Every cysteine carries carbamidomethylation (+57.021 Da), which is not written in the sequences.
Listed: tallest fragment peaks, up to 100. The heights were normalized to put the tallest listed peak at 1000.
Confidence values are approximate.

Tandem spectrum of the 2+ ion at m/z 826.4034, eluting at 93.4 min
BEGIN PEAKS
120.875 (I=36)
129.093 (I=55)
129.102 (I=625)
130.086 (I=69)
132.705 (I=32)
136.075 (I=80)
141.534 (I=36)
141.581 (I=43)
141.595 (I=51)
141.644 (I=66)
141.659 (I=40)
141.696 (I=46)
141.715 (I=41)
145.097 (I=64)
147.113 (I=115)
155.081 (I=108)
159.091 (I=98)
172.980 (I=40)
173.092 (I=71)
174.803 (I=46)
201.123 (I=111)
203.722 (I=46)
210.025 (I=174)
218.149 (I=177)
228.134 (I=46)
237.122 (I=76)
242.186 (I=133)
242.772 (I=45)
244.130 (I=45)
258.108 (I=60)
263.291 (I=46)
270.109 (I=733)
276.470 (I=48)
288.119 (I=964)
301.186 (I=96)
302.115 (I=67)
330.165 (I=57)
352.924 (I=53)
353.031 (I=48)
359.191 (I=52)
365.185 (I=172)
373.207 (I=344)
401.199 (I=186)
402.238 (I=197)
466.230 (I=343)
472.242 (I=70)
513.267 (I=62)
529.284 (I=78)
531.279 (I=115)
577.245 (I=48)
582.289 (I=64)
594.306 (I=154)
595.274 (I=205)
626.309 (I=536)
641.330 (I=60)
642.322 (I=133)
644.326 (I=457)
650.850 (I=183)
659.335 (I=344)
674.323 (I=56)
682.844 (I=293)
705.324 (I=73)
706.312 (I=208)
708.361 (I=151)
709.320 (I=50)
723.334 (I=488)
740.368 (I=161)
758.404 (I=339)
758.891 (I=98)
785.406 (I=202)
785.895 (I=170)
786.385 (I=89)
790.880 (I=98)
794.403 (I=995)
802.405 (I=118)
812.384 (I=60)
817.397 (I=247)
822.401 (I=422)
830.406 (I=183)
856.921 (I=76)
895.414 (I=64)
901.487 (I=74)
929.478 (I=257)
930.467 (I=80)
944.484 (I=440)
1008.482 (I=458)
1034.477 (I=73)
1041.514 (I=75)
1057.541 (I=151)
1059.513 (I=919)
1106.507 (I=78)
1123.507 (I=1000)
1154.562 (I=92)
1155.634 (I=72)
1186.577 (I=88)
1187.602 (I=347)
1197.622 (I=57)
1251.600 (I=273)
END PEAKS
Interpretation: ATDLKDWVQETM(ox)AK
Estimated confidence: very strong, 99%
Mods: oxidation on M12; Formula: C71H114N18O25S; Precursor error: -0.0 ppm; Explained intensity: 83%; Measured neutral mass: 1650.792 Da; Order taken from the database: none
Labelled peaks:
1123.507	y9
794.403	prec-CH4SO 2+
288.119	b3
1059.513	y9-CH4SO
270.109	b3-H2O
129.102	y1-H2O
626.309	y10 2+
723.334	y6
1008.482	y8
644.326	b6
944.484	y8-CH4SO
822.401	y7
1187.602	y10-CH4SO
373.207	a4
659.335	y6-CH4SO
466.230	y4
758.404	y7-CH4SO
682.844	y11 2+
1251.600	y10
929.478	b8
817.397	prec-H2O 2+
706.312	y6-NH3
595.274	y5
401.199	b4
650.850	y11-CH4SO 2+
830.406	b7
218.149	y2
365.185	y3
740.368	y12 2+
594.306	y10-CH4SO 2+
708.361	y12-CH4SO 2+
1057.541	b9
242.186	int LK
802.405	a7
147.113	y1
531.279	y5-CH4SO
201.123	y2-NH3
155.081	b2-H2O
758.891	y13-CH4SO 2+
159.091	immonium W
790.880	y13 2+
301.186	y3-CH4SO
1186.577	b10
705.324	y6-H2O
173.092	b2
472.242	int DLKD
130.086	y1-NH3
302.115	int DW
145.097	a2
812.384	b7-H2O
258.108	int QE
330.165	int TDL
674.323	y11-NH3 2+
709.320	b12-NH3 2+
228.134	int VQ
244.130	int KD

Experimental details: The digestion used trypsin. Instrument: Orbitrap Fusion (fragmentation by HCD).